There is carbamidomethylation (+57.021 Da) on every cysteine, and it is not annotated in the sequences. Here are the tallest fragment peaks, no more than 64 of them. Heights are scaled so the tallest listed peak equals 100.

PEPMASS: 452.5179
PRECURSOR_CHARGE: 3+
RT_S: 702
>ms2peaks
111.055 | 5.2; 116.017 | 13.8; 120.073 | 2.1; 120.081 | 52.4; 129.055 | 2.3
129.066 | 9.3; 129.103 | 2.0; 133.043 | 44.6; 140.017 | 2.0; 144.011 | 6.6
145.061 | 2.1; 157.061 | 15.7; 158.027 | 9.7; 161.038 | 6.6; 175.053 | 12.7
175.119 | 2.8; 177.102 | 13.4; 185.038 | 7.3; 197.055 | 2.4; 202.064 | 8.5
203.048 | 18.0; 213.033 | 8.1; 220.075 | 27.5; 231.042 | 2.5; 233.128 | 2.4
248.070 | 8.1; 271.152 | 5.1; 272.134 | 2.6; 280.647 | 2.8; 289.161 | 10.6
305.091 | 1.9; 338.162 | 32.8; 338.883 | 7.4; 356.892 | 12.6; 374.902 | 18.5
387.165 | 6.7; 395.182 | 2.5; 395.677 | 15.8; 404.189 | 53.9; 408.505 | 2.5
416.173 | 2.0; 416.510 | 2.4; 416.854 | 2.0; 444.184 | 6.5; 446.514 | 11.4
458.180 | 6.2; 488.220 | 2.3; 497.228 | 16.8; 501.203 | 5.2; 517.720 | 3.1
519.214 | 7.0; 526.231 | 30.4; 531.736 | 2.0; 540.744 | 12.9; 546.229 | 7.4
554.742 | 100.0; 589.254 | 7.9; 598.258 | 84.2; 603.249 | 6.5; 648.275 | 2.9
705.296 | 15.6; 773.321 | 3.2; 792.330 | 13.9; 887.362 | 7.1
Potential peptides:
1) CSGFNDRDNRD | confident, 99%
Mods: only the fixed ones
Precursor mass error: -0.1 ppm
Matched intensity: 64%
Backbone bonds with an ion: 7 of 10
Species: Homo sapiens
Precursor neutral mass: 1354.532 Da
Residues whose order the peaks leave open: F4-N5, N9-D11
What each peak is:
120.081  F immonium
133.043  a1
145.061  internal SG
220.075  a2
248.070  b2
271.152  internal NR
272.134  y2-H2O
305.091  b3
338.162  y5++
387.165  y3-NH3
395.677  y6++
404.189  y3
444.184  y7-NH3++
446.514  precursor-H2O+++
501.203  y4-H2O
517.720  y8-NH3++
519.214  y4
526.231  y8++
546.229  y9-NH3++
554.742  y9++
589.254  y10-H2O++
598.258  y10++
773.321  y6-NH3
887.362  y7-NH3

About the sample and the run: The material is from Homo sapiens. Urine ultrafiltration separating proteins (retentate, digested) from endogenous peptides (filtrate); each fractionated into pooled fractions (3-5, 6, 7-9); LC-MS/MS on Q Exactive, duplicate injections. The sample: material: urine; clinical group: healthy; extract: protein fraction (ultrafiltration retentate, digested); fraction: fraction 7-9; method: LC-MS/MS, Q Exactive. These are HCD spectra.